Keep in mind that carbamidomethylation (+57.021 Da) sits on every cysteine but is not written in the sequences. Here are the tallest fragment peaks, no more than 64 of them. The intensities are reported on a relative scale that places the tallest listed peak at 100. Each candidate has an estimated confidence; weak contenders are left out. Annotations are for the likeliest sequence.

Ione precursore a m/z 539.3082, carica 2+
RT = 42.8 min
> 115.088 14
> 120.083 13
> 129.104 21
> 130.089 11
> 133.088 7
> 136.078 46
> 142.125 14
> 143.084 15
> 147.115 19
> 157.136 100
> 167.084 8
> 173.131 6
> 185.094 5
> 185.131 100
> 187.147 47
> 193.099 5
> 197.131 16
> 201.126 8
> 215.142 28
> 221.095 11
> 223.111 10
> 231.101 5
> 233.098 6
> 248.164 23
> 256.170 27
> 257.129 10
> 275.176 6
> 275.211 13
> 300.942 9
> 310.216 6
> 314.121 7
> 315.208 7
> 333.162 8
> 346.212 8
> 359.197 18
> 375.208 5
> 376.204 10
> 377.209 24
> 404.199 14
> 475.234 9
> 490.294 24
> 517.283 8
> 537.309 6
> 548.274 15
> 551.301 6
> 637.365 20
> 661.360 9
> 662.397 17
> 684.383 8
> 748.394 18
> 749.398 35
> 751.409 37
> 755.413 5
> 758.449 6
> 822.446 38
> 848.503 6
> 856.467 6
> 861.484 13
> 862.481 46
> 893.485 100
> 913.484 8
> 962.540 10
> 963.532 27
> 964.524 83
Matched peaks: 147.115 y1+; 248.164 y2+; 377.209 y3+; 490.294 y4+; 637.365 y5+; 751.409 y6+; 822.446 y7+; 893.485 y8+; 964.524 y9+; 185.131 b2+; 256.170 b3+; 129.104 y1-H2O+; 130.089 y1-NH3+; 359.197 y3-H2O+; 684.383 b7-NH3+; 913.484 b9-H2O+; 157.136 a2+; 115.088 internal AA-CO; 143.084 internal AA; 231.101 internal ET; 257.129 internal AAN; 333.162 internal ANF; 375.208 internal NFI; 404.199 internal AANF; 120.083 imm(F)
Suggested sequence: IAAANFIETK (0.99)
PTMs: none
Chemical formula: C49H80N12O15
Calculated mass: 1076.5866 Da
Precursor mass error: +14.1 ppm
Matched intensity: 59%
Cleavages seen: 9 of 9
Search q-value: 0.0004
Source protein: Aminotransferase (CKN69_07995, A0A7Z8G448)
Organism: Carnobacterium divergens
Precursor neutral mass: 1076.602 Da
Order taken from the database: none
Probable second peptide in the scan: ITLSLSDAQK/2 at m/z 538.31, with 215.142 b2+; 275.176 y2+; 346.212 y3+; 548.274 y5+; 661.360 y6+; 748.394 y7+; 861.484 y8+

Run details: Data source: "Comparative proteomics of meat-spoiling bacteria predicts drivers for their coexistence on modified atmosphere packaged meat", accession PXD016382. Conditions of this sample: material: bacterial cells; medium: meat simulation medium; time: exponential growth phase. Protease for the digest: trypsin. The instrument in this experiment was Q Exactive HF-X; ions were fragmented by HCD.